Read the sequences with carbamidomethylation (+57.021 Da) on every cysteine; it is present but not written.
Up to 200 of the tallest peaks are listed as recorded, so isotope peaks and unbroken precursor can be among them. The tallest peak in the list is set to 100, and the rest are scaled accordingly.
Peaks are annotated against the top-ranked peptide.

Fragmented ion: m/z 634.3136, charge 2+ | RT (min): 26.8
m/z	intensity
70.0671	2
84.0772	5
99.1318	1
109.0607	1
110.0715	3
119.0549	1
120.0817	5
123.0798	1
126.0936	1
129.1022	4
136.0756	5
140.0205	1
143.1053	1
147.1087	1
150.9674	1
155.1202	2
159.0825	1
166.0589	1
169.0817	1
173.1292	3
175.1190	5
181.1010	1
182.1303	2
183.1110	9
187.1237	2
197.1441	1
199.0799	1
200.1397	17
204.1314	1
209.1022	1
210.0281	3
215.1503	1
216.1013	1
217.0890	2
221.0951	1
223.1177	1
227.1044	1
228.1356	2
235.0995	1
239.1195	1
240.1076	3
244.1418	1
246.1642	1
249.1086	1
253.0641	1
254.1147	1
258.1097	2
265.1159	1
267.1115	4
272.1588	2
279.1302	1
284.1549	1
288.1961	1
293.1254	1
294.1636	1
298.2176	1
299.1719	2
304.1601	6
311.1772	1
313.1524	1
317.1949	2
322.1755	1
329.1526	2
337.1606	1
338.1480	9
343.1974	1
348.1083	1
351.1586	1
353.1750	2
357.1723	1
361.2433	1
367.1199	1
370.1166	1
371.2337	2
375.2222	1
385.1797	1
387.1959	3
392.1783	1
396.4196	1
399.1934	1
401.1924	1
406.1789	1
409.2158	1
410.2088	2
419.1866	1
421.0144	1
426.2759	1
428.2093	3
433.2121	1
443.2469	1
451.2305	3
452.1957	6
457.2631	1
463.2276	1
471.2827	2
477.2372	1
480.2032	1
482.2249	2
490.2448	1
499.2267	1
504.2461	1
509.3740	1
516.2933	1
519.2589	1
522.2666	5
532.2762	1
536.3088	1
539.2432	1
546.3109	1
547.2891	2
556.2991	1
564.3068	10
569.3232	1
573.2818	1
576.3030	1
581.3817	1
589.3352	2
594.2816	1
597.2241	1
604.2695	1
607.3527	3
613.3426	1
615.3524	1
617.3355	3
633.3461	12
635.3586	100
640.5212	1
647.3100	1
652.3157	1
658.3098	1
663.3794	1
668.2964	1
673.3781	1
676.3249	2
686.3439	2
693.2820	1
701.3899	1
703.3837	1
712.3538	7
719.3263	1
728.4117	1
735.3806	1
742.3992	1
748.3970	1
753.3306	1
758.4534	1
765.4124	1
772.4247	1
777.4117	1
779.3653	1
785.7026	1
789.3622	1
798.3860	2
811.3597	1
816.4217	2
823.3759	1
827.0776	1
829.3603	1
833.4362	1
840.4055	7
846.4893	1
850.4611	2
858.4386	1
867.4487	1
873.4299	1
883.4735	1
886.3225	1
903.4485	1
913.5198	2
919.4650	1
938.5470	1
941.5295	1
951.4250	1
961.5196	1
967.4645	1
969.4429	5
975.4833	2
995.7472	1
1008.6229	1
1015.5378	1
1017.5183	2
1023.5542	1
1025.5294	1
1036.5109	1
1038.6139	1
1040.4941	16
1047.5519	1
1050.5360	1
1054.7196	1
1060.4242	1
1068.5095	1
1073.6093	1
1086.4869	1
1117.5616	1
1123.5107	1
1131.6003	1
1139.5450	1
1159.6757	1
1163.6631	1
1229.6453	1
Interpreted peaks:
y1: 175.1190
y2: 338.1480
y3: 452.1957
y5: 712.3538
y6: 840.4055
y7: 969.4429
y8: 1040.4941
y9: 1139.5450
b2: 228.1356
b3: 299.1719
b4: 428.2093
b7: 816.4217
y6-NH3: 823.3759
y7-H2O: 951.4250
b4-H2O: 410.2088
b5-NH3: 539.2432
a2: 200.1397
imm. F: 120.0817
Peptide: QVAEQFLNM[Dioxidation]R, strong
Modifications: dioxidation on M9 | Elemental formula: C53H86N16O18S | Theoretical neutral mass: 1266.6027 Da | Error: +7.9 ppm | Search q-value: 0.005 | From protein: Cytochrome b-c1 complex subunit 2, mitochondrial (UQCRC2, P22695) | Residues: 232-241 | Protein's organism: Homo sapiens | Observed mass: 1266.613 Da

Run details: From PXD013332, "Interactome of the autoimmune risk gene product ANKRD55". Material from Homo sapiens was analysed. Enzymatic digestion was performed using trypsin. These are CID spectra.